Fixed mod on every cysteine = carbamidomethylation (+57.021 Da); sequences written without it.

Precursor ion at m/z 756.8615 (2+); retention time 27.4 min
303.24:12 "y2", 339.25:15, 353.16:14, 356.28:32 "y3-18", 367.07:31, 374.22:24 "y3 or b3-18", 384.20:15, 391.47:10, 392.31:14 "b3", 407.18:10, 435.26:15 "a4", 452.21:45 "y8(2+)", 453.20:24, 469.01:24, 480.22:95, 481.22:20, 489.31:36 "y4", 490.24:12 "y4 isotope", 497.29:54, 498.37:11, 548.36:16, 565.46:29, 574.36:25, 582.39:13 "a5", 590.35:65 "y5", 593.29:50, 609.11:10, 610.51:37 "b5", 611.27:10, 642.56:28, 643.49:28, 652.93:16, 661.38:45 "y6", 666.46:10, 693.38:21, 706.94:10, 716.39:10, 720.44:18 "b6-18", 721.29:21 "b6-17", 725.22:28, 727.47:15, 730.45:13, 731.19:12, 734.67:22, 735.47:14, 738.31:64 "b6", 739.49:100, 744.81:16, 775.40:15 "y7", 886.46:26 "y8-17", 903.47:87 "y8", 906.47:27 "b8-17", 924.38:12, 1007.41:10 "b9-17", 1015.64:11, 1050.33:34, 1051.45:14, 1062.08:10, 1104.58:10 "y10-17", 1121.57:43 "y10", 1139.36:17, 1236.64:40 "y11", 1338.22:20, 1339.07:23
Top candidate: IYDAFQNATDAQR
Confidence: firm, 99%
Molecular formula: C65H97N19O23; Calculated monoisotopic mass: 1511.7005 Da; Mass error: +5.3 ppm; Explained intensity: 43%; Protein's organism: Trypanosoma brucei; Residues the ladder does not order: I1-Y2, A4-F5, D10-A11, Q12-R13

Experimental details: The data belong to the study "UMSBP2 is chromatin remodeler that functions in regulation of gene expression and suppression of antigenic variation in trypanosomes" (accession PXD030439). Sample: Trypanosoma brucei. Sample details: material: cell lysate; treatment: affinity pull-down with TbUMSBP2 bait; extract: high-salt eluate, SDS-PAGE gel band, tryptic digest. Protease used: trypsin. The instrument in this experiment was LTQ Orbitrap; ions were fragmented by CID. The fragment scans are low resolution (about ±0.5 m/z).